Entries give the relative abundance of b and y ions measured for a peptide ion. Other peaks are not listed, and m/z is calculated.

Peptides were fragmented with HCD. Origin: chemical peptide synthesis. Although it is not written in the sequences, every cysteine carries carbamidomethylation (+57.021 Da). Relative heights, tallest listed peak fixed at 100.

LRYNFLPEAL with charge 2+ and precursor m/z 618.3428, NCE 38
132.102 35 <y1>
203.139 26 <y2>
270.192 9 <b2>
332.182 4 <y3>
347.687 5 <b5++>
404.229 1 <b6++>
429.234 27 <y4>
433.256 2 <b3>
547.299 24 <b4>
694.367 100 <b5>
807.451 97 <b6>
904.504 2 <b7>
1033.547 50 <b8>
1104.584 5 <b9>

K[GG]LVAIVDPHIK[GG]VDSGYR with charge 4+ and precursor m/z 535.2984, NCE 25
175.119 3 <y1>
263.671 4 <b4++>
320.213 2 <b5++>
356.229 17 <b2>
395.204 5 <y3>
429.226 24 <y10+++>
455.298 17 <b3>
482.236 14 <y4>
500.592 8 <y12+++>
526.335 40 <b4>
538.286 5 <y13+++>
552.986 3 <b13+++>
561.965 3 <y14+++>
594.810 9 <y9++>
597.263 14 <y5>
639.419 41 <b5>
643.336 100 <y10++>
696.331 7 <y6>
700.849 32 <y11++>
750.384 58 <y12++>
806.926 21 <y13++>
842.444 30 <y14++>
853.514 19 <b7>
938.469 4 <y7>
1051.553 2 <y8>

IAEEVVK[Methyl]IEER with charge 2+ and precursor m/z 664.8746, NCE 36
175.119 44 <y1>
185.128 44 <b2>
304.162 55 <y2>
314.171 15 <b3>
394.237 16 <y6++>
433.204 6 <y3>
443.214 24 <b4>
443.771 23 <y7++>
508.293 47 <y8++>
542.282 6 <b5>
546.288 38 <y4>
572.814 47 <y9++>
608.333 100 <y10++>
641.350 5 <b6>
688.399 81 <y5>
783.461 4 <b7>
787.467 63 <y6>
886.536 45 <y7>
896.545 11 <b8>
1015.578 32 <y8>
1144.621 48 <y9>
1215.658 31 <y10>

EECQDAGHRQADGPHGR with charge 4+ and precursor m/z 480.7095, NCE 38
175.119 14 <y1>
185.103 16 <y3++>
232.140 31 <y2>
233.630 21 <y4++>
259.092 5 <b2>
262.140 52 <y5++>
319.654 3 <y6++>
369.199 38 <y3>
377.524 11 <y10+++>
396.531 18 <y11+++>
420.210 13 <y12+++>
458.552 8 <y13+++>
466.252 15 <y4>
497.252 18 <y9++>
523.274 100 <y5>
554.582 2 <y15+++>
565.782 19 <y10++>
594.292 40 <y11++>
629.811 31 <y12++>
638.300 11 <y6>
687.325 24 <y13++>
709.338 8 <y7>
751.354 4 <y14++>
837.396 6 <y8>

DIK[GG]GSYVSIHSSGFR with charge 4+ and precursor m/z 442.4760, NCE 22
175.119 1 <y1>
229.118 15 <b2>
236.132 8 <b3++>
264.642 2 <b4++>
297.487 1 <y8+++>
308.158 3 <b5++>
330.510 9 <y9+++>
345.670 18 <y6++>
379.209 2 <y3>
384.865 6 <y10+++>
389.690 1 <b6++>
402.212 8 <y7++>
413.875 2 <y11+++>
445.728 93 <y8++>
466.241 4 <y4>
471.256 5 <b3>
495.262 77 <y9++>
513.595 100 <y13+++>
528.278 2 <b4>
551.290 3 <y14+++>
553.273 14 <y5>
576.793 41 <y10++>
615.310 5 <b5>
620.309 11 <y11++>
648.820 27 <y12++>
690.332 10 <y6>
778.373 13 <b6>
803.416 2 <y7>
890.448 5 <y8>

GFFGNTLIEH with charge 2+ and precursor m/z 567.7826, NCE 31
156.077 52 <y1>
205.097 79 <b2>
285.119 46 <y2>
398.203 45 <y3>
465.738 15 <y8++>
511.287 19 <y4>
612.335 23 <y5>
726.378 32 <y6>
783.400 100 <y7>
930.468 65 <y8>

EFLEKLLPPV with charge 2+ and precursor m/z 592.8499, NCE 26
118.086 1 <y1>
215.139 36 <y2>
277.118 9 <b2>
312.192 100 <y3>
390.202 2 <b3>
425.276 2 <y4>
485.784 3 <b8++>
519.245 2 <b4>
528.329 1 <y9++>
647.340 2 <b5>
666.455 4 <y6>
760.424 9 <b6>
795.497 6 <y7>
873.508 33 <b7>
908.582 9 <y8>
970.561 7 <b8>

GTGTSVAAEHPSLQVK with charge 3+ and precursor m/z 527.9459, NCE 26
147.113 4 <y1>
159.076 22 <b2>
246.181 3 <y2>
317.146 5 <b4>
336.208 4 <y6++>
404.737 5 <y7++>
469.259 16 <y8++>
504.777 15 <y9++>
540.296 63 <y10++>
574.356 1 <y5>
589.830 32 <y11++>
633.346 59 <y12++>
671.409 28 <y6>
683.870 20 <y13++>
712.381 100 <y14++>
808.468 9 <y7>
937.510 4 <y8>
1008.547 6 <y9>
1079.584 6 <y10>

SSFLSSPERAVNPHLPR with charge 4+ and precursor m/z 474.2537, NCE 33
175.071 16 <b2>
175.119 8 <y1>
261.661 5 <y4++>
272.172 9 <y2>
310.187 16 <y5++>
322.140 2 <b3>
385.256 14 <y3>
429.242 15 <y11+++>
452.262 4 <y8++>
458.253 8 <y12+++>
487.264 16 <y13+++>
522.315 10 <y4>
524.958 8 <y14+++>
530.312 4 <y9++>
619.367 15 <y5>
643.360 45 <y11++>
686.876 30 <y12++>
730.392 100 <y13++>
733.410 4 <y6>
786.934 18 <y14++>
903.516 2 <y8>

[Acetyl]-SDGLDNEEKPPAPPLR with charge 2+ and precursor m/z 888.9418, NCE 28
175.119 4 <y1>
302.098 16 <b3>
385.256 2 <y3>
415.182 9 <b4>
438.277 1 <y8++>
482.309 31 <y4>
530.209 3 <b5>
553.346 2 <y5>
624.341 12 <y11++>
644.252 4 <b6>
650.398 8 <y6>
681.854 4 <y12++>
738.396 2 <y13++>
747.451 100 <y7>
766.907 18 <y14++>
773.295 16 <b7>
824.420 5 <y15++>
875.546 11 <y8>
902.337 3 <b8>
1004.589 9 <y9>
1127.485 2 <b10>
1133.631 2 <y10>
1247.674 3 <y11>
1295.575 7 <b12>
1362.701 5 <y12>

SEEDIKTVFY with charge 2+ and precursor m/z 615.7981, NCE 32
182.081 100 <y1>
217.082 96 <b2>
329.150 59 <y2>
346.124 10 <b3>
461.151 38 <b4>
574.235 14 <b5>
657.361 32 <y5>
702.330 5 <b6>
770.445 17 <y6>
803.378 27 <b7>
885.472 18 <y7>
902.447 32 <b8>
1014.514 20 <y8>
1049.515 10 <b9>

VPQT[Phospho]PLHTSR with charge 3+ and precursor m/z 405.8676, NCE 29
175.119 23 <y1>
250.632 49 <y4++>
262.151 25 <y2>
355.701 51 <y6++>
363.199 95 <y3>
500.258 81 <y4>
558.763 32 <y9++>
613.342 18 <y5>
710.394 100 <y6>